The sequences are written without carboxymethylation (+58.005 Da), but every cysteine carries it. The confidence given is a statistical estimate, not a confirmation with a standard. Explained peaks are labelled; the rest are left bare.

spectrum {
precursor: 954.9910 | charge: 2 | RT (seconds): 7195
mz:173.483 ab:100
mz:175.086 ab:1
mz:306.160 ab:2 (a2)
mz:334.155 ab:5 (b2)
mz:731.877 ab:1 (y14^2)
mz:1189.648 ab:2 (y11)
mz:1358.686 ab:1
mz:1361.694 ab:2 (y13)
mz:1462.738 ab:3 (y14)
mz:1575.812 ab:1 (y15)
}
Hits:
* FWITN(+0.98)GPDADVLVVYAK | 0.90
Mods: deamidation on N5
Chemical formula: C91H133N19O26
Calculated monoisotopic mass: 1907.9669 Da
Precursor mass error: +0.3 ppm
Explained intensity: 13%
Cleavages seen: 4 of 16
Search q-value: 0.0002
Observed mass: 1907.967 Da
Residues the ladder does not order: F1-W2, N5-G6, P7-K17

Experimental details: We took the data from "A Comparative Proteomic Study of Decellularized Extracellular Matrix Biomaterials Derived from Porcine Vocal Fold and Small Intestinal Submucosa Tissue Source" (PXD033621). The sample originates from Sus scrofa. The sample: material: vocal fold; treatment: native (not decellularized). Cleaved with trypsin. Instrument for these spectra: Orbitrap Fusion.